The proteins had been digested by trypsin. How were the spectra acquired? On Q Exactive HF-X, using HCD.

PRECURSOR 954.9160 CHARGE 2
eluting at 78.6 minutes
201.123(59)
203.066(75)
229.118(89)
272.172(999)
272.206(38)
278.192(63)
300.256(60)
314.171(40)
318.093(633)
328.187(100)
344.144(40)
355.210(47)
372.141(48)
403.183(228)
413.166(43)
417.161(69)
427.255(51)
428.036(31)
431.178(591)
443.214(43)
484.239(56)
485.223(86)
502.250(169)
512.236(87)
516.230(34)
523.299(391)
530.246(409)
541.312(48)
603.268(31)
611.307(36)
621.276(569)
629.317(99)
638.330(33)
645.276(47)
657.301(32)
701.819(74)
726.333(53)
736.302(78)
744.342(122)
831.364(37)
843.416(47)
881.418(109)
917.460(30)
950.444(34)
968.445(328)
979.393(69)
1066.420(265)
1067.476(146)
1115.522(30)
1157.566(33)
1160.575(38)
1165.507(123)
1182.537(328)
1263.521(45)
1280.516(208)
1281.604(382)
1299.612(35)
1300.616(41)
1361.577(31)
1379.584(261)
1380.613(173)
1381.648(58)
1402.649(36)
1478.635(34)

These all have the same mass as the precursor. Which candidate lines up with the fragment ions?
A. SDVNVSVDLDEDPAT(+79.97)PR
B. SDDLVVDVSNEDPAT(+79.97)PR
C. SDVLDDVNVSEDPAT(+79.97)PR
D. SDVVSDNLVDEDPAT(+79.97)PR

Best fit: B

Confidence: very high
Explained peaks: {"201.123": "DL-CO internal", "203.066": "b2", "229.118": "DL internal", "272.172": "y2", "314.171": "VVD internal", "318.093": "b3", "328.187": "DLV internal", "344.144": "DDL internal", "355.210": "y3-H3PO4", "403.183": "a4", "413.166": "b4-H2O", "427.255": "DLVV internal", "431.178": "b4", "443.214": "DDLV internal", "502.250": "a5", "512.236": "b5-H2O", "523.299": "y5-H3PO4", "530.246": "b5", "603.268": "y5-H2O", "611.307": "b6-H2O", "621.276": "y5", "629.317": "b6", "638.330": "y6-H3PO4", "726.333": "b7-H2O", "736.302": "y6", "744.342": "b7", "843.416": "b8", "881.418": "y8-H3PO4", "968.445": "y9-H3PO4", "979.393": "y8", "1066.420": "y9", "1182.537": "y11-H3PO4", "1280.516": "y11", "1281.604": "y12-H3PO4", "1361.577": "y12-H2O", "1379.584": "y12"}